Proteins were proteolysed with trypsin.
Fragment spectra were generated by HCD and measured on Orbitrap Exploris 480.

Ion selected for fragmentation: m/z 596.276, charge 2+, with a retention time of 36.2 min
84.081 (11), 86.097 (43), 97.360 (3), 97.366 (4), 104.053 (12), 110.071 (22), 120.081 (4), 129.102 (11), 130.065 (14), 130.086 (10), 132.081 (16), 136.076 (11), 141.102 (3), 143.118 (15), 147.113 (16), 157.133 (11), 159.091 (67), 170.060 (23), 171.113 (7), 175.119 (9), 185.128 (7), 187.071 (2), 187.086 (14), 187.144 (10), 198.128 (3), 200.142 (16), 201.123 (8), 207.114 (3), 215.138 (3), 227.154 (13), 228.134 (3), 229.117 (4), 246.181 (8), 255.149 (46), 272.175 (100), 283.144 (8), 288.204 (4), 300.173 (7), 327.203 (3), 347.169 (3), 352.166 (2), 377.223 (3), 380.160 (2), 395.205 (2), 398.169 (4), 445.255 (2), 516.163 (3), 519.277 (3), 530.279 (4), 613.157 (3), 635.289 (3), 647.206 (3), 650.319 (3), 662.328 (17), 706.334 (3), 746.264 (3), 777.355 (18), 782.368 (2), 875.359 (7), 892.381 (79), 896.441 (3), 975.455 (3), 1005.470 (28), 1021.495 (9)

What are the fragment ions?
147.113 = y(1)+ +K | 246.181 = y(2)+ +V | 377.223 = y(3)+ +M | 662.328 = y(6)+ +GNN | 777.355 = y(7)+ +D | 892.381 = y(8)+ +D | 1005.470 = y(9)+ +I | 300.173 = b(2)+ +WI | 129.102 = y(1)-H2O+ | 130.086 = y(1)-NH3+ | 875.359 = y(8)-NH3+ | 272.175 = a(2)+ | 201.123 = int(ID-CO) | 229.117 = int(ID) | 84.081 = imm K-NH3 | 86.097 = imm L/I | 104.053 = imm M | 159.091 = imm W

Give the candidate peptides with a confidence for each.
WIDDGNNMVK
Chance of being right: 99%

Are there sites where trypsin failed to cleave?
No, none.

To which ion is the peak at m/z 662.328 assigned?
The peak at m/z 662.328 is the ion y(6)+, which here means the last 6 residues (GNNMVK), charge 1+.

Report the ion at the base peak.
The ion a(2)+ gives the peak at m/z 272.175; it corresponds to the first 2 residues (WI), charge 1+, minus CO.